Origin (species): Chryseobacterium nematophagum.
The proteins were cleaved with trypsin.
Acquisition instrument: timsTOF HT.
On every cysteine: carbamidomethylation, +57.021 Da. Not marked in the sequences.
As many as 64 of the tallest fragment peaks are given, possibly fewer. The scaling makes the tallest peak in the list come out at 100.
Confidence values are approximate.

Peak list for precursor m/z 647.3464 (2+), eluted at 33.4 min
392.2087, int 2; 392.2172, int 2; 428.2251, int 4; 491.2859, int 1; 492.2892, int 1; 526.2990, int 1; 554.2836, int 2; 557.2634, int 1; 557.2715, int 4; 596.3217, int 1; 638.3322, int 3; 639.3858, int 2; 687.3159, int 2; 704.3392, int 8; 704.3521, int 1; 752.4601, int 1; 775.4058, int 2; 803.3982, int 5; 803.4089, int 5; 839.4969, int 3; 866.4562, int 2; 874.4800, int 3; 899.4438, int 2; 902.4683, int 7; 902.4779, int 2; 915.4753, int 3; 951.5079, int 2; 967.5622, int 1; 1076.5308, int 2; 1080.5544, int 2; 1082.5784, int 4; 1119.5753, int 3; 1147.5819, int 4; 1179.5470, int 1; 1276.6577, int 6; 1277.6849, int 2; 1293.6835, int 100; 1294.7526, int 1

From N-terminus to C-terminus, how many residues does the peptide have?
Its length is 12 residues.

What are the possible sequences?
RVGDEFVVSSAK, probability 99%

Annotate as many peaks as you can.
y4 392.2172
y5 491.2859
y8 866.4562
b4 428.2251
b5 557.2715
b6 704.3392
b7 803.4089
b8 902.4683
b10 1076.5308
b11 1147.5819
y11-H2O 1119.5753
b6-NH3 687.3159
a8 874.4800
prec-H2O++ 638.3322
prec 1293.6835

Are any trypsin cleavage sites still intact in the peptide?
1, on the C-terminal side of R1.

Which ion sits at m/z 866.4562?
m/z 866.4562 represents y8, namely the last 8 residues (EFVVSSAK), charge 1+.

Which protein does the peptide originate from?
T9SS C-terminal target domain-containing protein (D1631_04930, A0A3M7TCW8), residues 743 to 754 (shared; other genes: 1).